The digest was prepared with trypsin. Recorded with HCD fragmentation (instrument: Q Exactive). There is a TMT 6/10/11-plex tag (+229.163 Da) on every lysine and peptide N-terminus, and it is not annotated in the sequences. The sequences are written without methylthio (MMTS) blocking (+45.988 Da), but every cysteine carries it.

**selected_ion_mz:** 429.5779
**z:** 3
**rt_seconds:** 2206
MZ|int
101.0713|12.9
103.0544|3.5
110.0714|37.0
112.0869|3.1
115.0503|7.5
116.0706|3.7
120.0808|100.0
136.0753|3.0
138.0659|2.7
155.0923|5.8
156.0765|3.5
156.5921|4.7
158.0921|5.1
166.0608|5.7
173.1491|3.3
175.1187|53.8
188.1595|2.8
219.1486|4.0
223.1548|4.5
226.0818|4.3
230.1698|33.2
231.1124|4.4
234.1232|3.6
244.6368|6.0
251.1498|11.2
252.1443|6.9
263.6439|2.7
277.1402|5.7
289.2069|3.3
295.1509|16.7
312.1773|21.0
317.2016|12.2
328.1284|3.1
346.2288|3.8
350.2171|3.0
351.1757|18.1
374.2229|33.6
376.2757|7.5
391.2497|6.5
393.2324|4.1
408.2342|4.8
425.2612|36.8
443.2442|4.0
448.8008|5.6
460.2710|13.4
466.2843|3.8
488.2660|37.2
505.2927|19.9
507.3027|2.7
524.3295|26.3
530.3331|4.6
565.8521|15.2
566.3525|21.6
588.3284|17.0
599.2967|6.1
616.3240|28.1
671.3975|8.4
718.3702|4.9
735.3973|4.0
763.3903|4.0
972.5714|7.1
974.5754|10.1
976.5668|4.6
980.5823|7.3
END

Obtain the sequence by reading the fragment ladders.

Precursor: m/z 429.5779; charge: 3+; neutral mass: 1285.712 Da.

y series, reading in from the C-terminus, initial value water plus a proton (19.018):
y1 175.1187: +156.1009 = R
y2 312.1773: +137.0586 = H
y3 425.2612: +113.0839 = L/I
y4 524.3295: +99.0683 = V
y5 671.3975: +147.0680 = F
MH+ - last y ion: 615.32 = a stretch of undetermined residues

b series, N-terminal end first, starting from the mass of a proton (1.007):
b1 317.2016: +316.1943 = S with the terminal +229.16
b2 374.2229: +57.0213 = G
b3 488.2660: +114.0431 = N
b4 616.3240: +128.0580 = Q
b5 763.3903: +147.0663 = F

Record: peptide SGNQFVLHR, matched; mass 1285.709 Da, calculated. The masses do not tell L from I, so that choice is not read from the ladders.

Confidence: almost certain
Peak assignments:
101.0713: imm Q
110.0714: imm H
112.0869: imm R-NH3
120.0808: imm F
156.5921: y2++
158.0921: y1-NH3
175.1187: y1
223.1548: internal-LH-CO
230.1698: tag ion
251.1498: internal-LH
289.2069: a1
295.1509: y2-NH3
312.1773: y2
317.2016: b1
346.2288: a2
350.2171: internal-VLH
374.2229: b2
408.2342: y3-NH3
425.2612: y3
460.2710: a3
488.2660: b3
507.3027: y4-NH3
524.3295: y4
588.3284: a4
599.2967: b4-NH3
616.3240: b4
671.3975: y5
735.3973: a5
763.3903: b5